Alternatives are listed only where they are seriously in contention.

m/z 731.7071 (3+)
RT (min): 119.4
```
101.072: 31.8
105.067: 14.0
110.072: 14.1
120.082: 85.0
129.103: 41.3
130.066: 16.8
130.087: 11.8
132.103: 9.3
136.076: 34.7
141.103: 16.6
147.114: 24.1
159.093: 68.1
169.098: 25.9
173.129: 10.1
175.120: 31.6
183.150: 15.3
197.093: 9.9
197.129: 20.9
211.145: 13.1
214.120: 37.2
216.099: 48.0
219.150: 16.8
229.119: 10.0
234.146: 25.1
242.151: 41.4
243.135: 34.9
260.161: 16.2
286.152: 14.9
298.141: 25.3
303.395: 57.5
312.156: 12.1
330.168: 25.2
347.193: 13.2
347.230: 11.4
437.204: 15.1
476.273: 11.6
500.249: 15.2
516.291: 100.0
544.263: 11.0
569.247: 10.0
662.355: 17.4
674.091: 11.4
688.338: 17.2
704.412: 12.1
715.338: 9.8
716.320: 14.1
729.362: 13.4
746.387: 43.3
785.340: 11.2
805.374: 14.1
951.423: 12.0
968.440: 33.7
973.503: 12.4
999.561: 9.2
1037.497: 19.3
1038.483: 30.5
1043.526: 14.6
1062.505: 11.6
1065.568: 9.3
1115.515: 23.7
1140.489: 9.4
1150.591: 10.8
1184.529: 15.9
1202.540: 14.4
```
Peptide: FVKGDAQPAEIDM[+15.9949]LWEISK (fairly high)
PTMs: oxidation on M13; Theoretical neutral mass: 2192.0824 Da; Share of listed intensity explained: 36%; Backbone bonds with an ion: 8 of 18; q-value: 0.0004; Observed mass: 2192.099 Da; Order not shown by the fragments: F1-Q7, P8-E10, D12-L14
Assignments: 120.082 is imm(F) | 159.093 is imm(W) | 746.387 is b7 | 129.103 is y1-18 | 101.072 is imm(Q) | 298.141 is int. PAE | 330.168 is int. EIS | 234.146 is y2 | 147.114 is y1 | 1037.497 is y8 | 662.355 is y5 | 219.150 is a2 | 1043.526 is b10 | 729.362 is b7-17 | 973.503 is y8-64 | 312.156 is int. EIS-18 | 130.087 is y1-17 | 476.273 is y4 | 347.230 is y3 | 1150.591 is y9

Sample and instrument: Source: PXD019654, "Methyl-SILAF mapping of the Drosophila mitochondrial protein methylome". Organism of origin: Drosophila melanogaster. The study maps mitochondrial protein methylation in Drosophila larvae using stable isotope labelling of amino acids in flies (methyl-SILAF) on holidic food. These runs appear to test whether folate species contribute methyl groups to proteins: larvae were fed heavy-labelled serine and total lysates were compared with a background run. Protein digestion was performed with trypsin. Spectra were acquired by HCD fragmentation.